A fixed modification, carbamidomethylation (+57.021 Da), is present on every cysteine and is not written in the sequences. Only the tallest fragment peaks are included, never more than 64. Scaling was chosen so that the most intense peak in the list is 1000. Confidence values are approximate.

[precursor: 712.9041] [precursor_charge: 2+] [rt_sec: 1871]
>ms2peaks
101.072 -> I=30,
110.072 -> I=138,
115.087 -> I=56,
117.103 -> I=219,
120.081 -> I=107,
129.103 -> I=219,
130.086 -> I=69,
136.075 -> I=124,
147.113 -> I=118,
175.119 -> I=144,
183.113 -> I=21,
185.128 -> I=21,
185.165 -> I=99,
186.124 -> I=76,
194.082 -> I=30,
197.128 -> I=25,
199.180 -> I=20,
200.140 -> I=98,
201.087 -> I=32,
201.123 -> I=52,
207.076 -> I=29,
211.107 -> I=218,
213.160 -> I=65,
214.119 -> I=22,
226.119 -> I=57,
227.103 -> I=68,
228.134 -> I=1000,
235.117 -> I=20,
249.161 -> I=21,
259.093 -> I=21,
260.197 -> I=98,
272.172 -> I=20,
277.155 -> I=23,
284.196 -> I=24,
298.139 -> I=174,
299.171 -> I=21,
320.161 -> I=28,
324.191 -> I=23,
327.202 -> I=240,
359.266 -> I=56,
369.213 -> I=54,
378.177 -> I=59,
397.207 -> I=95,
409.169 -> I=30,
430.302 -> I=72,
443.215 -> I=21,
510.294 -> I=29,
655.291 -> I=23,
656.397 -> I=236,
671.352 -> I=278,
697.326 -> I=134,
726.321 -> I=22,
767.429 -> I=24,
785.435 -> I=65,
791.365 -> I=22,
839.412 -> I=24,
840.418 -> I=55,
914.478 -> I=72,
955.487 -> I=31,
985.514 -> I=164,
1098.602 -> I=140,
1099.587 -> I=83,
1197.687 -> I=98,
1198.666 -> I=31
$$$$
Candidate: VQVLAEEPEAVLK
Assignment confidence: 99%
Modifications: none
Elemental formula: C64H109N15O21
Monoisotopic mass: 1423.7922 Da
Precursor mass error: +1.0 ppm
Explained intensity: 62%
From protein: Fatty acid synthase (FASN, P49327)
Location: 1854-1866
Organism: Homo sapiens
Order not fixed by the main ion series: V1-Q2, P8-E9
What each peak is: y1+ (147.113) | y2+ (260.197) | y3+ (359.266) | y4+ (430.302) | y6+ (656.397) | y7+ (785.435) | y8+ (914.478) | y9+ (985.514) | y10+ (1098.602) | b2+ (228.134) | b3+ (327.202) | y1-H2O+ (129.103) | y1-NH3+ (130.086) | y7-H2O+ (767.429) | b2-NH3+ (211.107) | a2+ (200.140) | internal LA (185.128) | internal VL-CO (185.165) | internal AE (201.087) | internal VL (213.160) | internal EP (227.103) | internal EE (259.093) | internal VLA (284.196) | internal PEA (298.139) | internal PEAV (397.207) | internal LAEE (443.215) | internal PEAVL (510.294) | immonium Q (101.072)

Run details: The sample originates from Homo sapiens. Conditions of this sample: material: lung tissue; clinical group: lung squamous cell carcinoma tumor; method: label-free LC-MS/MS, Q Exactive, basic reversed-phase fractionation; fraction: bRPLC fraction 07. Fragmentation = HCD.